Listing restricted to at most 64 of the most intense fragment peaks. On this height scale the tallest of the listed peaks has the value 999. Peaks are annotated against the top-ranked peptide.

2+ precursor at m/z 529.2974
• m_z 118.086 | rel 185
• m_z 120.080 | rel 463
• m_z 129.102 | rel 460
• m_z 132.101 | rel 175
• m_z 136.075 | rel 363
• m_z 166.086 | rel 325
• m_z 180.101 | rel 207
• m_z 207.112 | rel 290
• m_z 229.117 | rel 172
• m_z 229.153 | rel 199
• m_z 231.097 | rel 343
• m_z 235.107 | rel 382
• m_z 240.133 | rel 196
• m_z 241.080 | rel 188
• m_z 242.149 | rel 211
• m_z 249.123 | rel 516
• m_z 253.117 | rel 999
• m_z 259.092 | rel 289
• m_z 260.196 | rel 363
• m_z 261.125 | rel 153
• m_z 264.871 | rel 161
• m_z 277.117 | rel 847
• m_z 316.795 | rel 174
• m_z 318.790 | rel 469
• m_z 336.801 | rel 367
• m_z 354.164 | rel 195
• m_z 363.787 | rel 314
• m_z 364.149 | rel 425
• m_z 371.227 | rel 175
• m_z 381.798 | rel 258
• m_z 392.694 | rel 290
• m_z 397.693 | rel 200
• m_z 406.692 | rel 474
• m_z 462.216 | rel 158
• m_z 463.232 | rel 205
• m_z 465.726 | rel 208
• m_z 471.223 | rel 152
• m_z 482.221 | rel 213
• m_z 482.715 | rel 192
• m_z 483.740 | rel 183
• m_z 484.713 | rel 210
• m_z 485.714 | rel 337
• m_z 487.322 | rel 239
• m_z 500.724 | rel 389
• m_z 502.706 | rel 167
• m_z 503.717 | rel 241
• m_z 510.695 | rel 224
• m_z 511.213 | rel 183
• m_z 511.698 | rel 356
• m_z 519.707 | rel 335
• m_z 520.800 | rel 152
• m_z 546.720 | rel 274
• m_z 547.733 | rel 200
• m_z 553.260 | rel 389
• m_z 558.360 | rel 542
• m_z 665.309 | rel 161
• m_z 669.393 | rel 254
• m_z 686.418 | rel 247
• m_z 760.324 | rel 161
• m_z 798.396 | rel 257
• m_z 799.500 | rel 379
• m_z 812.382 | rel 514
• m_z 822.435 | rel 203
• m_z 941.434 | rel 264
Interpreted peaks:
mz,ion
132.101,y1
260.196,y2
487.322,y4
558.360,y5
686.418,y6
799.500,y7
259.092,b2
798.396,b7
371.227,y3-NH3
669.393,y6-NH3
241.080,b2-H2O
354.164,b3-H2O
482.221,b4-H2O
553.260,b5-H2O
231.097,a2
Peptide: EELQAVQKI
P(correct): 0.99
Could also be: none
Modified residues: none
Elemental formula: C46H80N12O16
Calculated monoisotopic mass: 1056.5815 Da
Precursor mass error: -1.2 ppm
Intensity explained: 23%
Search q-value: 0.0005
Protein match: Zinc finger RNA-binding protein (ZFR, Q96KR1)
Position in protein: 739-747
Organism: Homo sapiens
Observed mass: 1056.580 Da
Order not shown by the fragments: V6-Q7

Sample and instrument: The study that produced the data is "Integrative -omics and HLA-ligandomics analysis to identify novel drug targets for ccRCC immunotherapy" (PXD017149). Organism: Homo sapiens. There was no protease digestion in this experiment. Mass spectrometer LTQ Orbitrap, fragmentation HCD.